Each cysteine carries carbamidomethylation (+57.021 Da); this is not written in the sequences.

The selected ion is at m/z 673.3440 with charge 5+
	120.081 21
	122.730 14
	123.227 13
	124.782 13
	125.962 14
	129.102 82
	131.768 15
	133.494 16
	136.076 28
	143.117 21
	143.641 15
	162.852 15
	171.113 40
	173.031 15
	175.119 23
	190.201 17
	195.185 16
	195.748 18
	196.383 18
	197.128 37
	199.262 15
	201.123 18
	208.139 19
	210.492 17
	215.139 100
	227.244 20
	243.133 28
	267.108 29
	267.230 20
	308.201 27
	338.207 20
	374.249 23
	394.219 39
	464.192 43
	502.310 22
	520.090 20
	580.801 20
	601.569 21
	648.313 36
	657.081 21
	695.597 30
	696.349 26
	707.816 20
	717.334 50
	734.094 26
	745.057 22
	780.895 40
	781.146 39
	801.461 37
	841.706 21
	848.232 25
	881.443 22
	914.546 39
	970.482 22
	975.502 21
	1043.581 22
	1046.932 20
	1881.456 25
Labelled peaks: 136.076 immonium Y, 175.119 y1, 215.139 a2, 243.133 b2, 308.201 y5++, 338.207 b3-H2O, 374.249 y3, 394.219 y10+++, 502.310 y4, 801.461 y7, 881.443 y22+++, 914.546 y8, 1043.581 y9
Peptide: EILVEHYDNIEQKIDDIDHEIADLQAKR
ID confidence: highly likely
Modified residues: none
Chemical formula: C146H232N40O51
Share of listed intensity explained: 29%
Bonds covered: 10 of 27
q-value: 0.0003
Species: Escherichia coli
Precursor neutral mass: 3361.684 Da

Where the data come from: Biological source: Escherichia coli. Sample details: material: Fanconi anaemia monoubiquitin ligase complex; extract: SCX fractionation; fraction: SCX 25 to 28. The enzyme used for digestion was trypsin. Spectrometer: Q Exactive.